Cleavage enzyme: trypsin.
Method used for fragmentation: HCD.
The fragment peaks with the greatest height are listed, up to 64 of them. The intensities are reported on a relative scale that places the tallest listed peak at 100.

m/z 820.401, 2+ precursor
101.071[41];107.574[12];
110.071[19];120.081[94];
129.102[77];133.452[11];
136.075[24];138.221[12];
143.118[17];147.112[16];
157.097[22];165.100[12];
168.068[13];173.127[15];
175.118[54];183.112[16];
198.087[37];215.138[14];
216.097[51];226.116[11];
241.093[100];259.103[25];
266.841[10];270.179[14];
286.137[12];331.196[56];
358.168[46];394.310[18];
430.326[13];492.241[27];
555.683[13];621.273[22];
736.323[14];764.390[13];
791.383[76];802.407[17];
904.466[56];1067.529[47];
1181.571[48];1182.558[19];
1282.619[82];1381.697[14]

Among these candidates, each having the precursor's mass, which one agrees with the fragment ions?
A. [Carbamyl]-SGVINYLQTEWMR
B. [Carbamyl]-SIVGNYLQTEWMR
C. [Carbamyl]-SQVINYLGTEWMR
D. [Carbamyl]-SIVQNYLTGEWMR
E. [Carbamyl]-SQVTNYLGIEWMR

Option E. Series b and y, matched ions: 3 for A, 3 for B, 7 for C, 3 for D and 12 for E.

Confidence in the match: secure, 99%
Assignments: 101.071 -> immonium Q, 136.075 -> immonium Y, 175.118 -> y1, 198.087 -> internal TN-18, 216.097 -> internal TN, 241.093 -> b2-18, 259.103 -> b2, 358.168 -> b3, 492.241 -> y3, 621.273 -> y4, 736.323 -> b6, 791.383 -> y6, 904.466 -> y7, 1067.529 -> y8, 1181.571 -> y9, 1282.619 -> y10, 1381.697 -> y11